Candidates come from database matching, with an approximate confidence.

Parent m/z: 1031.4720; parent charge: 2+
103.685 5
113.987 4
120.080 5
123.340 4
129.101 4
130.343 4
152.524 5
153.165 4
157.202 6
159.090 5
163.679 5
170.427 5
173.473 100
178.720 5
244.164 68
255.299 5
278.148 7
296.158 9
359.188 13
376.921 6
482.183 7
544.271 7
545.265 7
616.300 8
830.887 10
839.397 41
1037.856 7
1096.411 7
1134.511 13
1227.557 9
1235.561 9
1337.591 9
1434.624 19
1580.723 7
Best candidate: (-17.03)-QGSEPPTFTGWFQAWDPK, 0.90
Modifications: cyclisation to pyroglutamate on the N-terminus
Chemical formula: C98H128N22O28
Explained intensity: 51%
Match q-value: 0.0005
Measured neutral mass: 2060.929 Da
Peaks accounted for:
103.685 5 none
113.987 4 none
120.080 5 imm(F)
123.340 4 none
129.101 4 y1-H2O+
130.343 4 none
152.524 5 none
153.165 4 none
157.202 6 none
159.090 5 imm(W)
163.679 5 none
170.427 5 none
173.473 100 none
178.720 5 none
244.164 68 y2+
255.299 5 none
278.148 7 PPT-H2O internal
296.158 9 PPT internal
359.188 13 y3+
376.921 6 none
482.183 7 b5+
544.271 7 PPTFT internal
545.265 7 y4+
616.300 8 y5+
830.887 10 y14-NH3++
839.397 41 y14++
1037.856 7 none
1096.411 7 none
1134.511 13 y9+
1227.557 9 none
1235.561 9 y10+
1337.591 9 none
1434.624 19 none
1580.723 7 y13+

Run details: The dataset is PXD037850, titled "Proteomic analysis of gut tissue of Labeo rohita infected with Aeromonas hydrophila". In terms of species, the sample is from Labeo rohita. Sample details: material: intestine tissue; treatment: vehicle (PBS injection); time: 48 hours post infection. For digestion, trypsin was used. MS2 spectra: HCD, acquired on Orbitrap Fusion.